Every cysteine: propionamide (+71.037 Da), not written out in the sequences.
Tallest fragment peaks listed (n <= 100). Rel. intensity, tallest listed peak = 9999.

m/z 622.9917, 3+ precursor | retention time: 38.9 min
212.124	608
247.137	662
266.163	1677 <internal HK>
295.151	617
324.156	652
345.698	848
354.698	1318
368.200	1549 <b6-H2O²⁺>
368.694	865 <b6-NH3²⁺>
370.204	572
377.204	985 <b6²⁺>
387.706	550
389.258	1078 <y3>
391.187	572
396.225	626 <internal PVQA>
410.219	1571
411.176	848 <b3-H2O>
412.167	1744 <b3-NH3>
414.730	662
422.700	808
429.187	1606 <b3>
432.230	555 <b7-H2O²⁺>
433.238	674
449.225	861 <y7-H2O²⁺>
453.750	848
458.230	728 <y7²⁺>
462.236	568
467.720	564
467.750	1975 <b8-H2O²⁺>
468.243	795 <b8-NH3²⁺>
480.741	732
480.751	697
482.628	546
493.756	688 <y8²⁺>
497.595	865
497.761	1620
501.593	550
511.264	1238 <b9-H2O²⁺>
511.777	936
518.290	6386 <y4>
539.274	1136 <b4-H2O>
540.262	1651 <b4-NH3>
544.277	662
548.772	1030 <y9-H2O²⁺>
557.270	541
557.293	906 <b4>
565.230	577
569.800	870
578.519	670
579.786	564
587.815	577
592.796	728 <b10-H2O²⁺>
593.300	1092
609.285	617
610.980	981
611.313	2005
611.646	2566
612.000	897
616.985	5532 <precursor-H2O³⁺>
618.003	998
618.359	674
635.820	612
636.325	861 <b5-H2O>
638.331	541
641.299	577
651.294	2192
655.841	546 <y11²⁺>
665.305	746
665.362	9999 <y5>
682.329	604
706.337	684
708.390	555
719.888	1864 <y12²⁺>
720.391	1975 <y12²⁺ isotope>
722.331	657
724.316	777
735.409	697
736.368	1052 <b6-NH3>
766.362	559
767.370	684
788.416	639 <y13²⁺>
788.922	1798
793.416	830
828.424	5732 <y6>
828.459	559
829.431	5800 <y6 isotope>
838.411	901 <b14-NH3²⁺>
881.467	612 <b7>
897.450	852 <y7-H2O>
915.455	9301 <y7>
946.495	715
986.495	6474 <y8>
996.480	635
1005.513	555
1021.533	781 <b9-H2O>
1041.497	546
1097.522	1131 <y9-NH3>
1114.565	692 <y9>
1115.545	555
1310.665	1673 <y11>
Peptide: QYHKPVQASYFETLR, 99%
Mods: none
Chemical formula: C86H127N23O24
Share of listed intensity explained: 64%
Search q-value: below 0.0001
Cleavage: one end was not made by the enzyme
Residues the ladder does not order: Q1-Y2, P5-V6, T13-R15

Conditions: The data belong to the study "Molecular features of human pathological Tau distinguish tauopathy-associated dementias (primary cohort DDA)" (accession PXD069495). Derived from Homo sapiens. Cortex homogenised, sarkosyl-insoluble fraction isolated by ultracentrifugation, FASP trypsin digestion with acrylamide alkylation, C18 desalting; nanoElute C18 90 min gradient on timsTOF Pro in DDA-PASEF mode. Recorded for this sample: material: cerebral cortex; clinical group: Alzheimer disease; extract: sarkosyl-insoluble fraction. Peptides were generated by digestion with trypsin. Spectrometer: timsTOF Pro.